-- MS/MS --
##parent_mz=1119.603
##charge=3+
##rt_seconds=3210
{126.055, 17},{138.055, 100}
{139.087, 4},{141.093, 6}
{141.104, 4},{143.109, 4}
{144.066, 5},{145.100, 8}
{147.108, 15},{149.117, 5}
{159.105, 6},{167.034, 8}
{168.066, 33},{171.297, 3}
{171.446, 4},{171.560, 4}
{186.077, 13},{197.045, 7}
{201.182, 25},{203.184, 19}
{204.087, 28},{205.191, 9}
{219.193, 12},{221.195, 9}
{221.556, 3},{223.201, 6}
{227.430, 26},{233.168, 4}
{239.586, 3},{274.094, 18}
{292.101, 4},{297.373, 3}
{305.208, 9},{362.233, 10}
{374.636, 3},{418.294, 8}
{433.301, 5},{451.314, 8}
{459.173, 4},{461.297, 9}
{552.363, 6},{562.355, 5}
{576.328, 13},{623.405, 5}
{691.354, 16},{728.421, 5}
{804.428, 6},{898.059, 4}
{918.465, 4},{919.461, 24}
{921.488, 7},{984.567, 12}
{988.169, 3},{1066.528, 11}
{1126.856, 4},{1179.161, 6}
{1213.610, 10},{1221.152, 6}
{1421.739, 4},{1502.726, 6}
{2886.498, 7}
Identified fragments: y(1) at 451.314 | y(2) at 552.363 | y(3) at 623.405 | y(6) at 984.567 | b(1) at 362.233 | b(2) at 461.297 | b(3) at 576.328 | b(4) at 691.354 | b(5) at 804.428 | b(6) at 919.461 | b(7) at 1066.528 | b(8) at 1213.610 | a(2) at 433.301 | int(DDLD) at 459.173
Peptide candidates:
  (+304.21)-GVDDLDFFIGDEAIEK(+304.21)PTYATK(+304.21) 99%
Modified residues: an iTRAQ 8-plex tag on the N-terminus, an iTRAQ 8-plex tag on K16 and an iTRAQ 8-plex tag on K22; Formula: C132[13C]21H238N33[15N]3O47; Calculated mass: 3355.7956 Da; Share of listed intensity explained: 22%; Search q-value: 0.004; Precursor neutral mass: 3355.787 Da; Stretches of unproven order: I9-K16, P17-Y19

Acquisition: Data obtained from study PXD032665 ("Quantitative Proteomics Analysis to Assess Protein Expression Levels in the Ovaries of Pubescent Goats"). Species sampled: Capra hircus. Proteolytic enzyme: trypsin. Recorded on Q Exactive HF.